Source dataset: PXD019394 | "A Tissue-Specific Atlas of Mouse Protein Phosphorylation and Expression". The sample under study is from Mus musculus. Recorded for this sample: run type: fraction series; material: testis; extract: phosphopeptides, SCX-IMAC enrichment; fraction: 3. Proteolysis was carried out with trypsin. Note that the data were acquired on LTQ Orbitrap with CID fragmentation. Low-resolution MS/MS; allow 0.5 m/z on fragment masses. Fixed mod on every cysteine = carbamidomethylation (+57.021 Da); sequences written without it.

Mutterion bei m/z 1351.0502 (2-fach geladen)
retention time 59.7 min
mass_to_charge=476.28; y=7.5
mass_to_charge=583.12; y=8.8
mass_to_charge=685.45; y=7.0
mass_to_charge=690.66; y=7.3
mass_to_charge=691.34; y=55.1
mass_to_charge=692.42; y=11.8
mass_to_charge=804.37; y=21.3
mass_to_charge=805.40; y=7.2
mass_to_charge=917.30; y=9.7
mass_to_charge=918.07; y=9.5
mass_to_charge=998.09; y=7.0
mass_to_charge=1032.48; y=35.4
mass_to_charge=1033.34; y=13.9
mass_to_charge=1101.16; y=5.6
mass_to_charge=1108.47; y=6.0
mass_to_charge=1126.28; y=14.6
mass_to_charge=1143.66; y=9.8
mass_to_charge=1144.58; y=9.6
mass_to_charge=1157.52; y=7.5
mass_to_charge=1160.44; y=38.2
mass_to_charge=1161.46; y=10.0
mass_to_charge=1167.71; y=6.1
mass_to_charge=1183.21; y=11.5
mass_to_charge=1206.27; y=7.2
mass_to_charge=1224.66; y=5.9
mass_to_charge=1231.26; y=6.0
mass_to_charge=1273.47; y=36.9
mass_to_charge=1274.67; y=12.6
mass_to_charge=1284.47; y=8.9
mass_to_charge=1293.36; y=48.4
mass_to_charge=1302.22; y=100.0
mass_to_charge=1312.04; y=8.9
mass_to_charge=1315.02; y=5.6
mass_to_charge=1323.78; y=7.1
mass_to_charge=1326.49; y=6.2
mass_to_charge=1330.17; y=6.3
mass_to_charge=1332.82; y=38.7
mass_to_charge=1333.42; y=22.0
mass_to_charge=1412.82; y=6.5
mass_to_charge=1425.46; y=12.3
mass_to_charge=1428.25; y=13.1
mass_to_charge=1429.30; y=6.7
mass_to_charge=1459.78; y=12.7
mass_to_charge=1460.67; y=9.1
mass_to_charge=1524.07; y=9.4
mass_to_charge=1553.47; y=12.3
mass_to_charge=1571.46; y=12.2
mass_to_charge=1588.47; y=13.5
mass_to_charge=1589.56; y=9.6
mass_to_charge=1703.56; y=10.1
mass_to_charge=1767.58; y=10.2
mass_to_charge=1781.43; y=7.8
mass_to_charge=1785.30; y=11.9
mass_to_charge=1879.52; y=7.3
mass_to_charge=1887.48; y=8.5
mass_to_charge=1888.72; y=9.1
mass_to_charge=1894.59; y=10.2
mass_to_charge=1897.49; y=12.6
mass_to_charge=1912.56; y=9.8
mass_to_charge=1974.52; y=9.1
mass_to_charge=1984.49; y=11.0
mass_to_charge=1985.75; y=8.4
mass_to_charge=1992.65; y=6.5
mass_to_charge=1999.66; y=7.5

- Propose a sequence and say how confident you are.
  EEENVDS(ph)DDEGELQDLLSQDWR
Confidence: 0.90
Other possibilities: none found

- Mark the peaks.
  y3+ 476.28
b5-H2O+ 583.12
y5+ 691.34
y5+ 13C 692.42
y6+ 804.37
y6+ 13C 805.40
y7+ 917.30
b8+ 998.09
y8+ 1032.48
y8+ 13C 1033.34
y19-H3PO4++ 1108.47
y19++ 1157.52
y9+ 1160.44
y9+ 13C 1161.46
y10+ 1273.47
y10+ 13C 1274.67
p-H3PO4++ 1302.22
b12-H3PO4+ 1330.17
b12+ 1428.25
b12+ 13C 1429.30
y12+ 1459.78
y12+ 13C 1460.67
b14-H3PO4+ 1571.46
y13+ 1588.47
y13+ 13C 1589.56
y14+ 1703.56
b15-NH3+ 1767.58
b16-H2O+ 1879.52
b16+ 1897.49
b17-H3PO4+ 1912.56
y16+ 1985.75
b17-H2O+ 1992.65
b18-H3PO4+ 1999.66

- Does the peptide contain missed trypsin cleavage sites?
  None were missed.

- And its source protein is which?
  Zinc finger protein 830 (Znf830, Q8R1N0), residues 336 to 357 (other genes whose proteins hold it: 1).

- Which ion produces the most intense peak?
  The peak at m/z 1302.22 belongs to p-H3PO4++, i.e. the whole peptide after loss of phosphoric acid.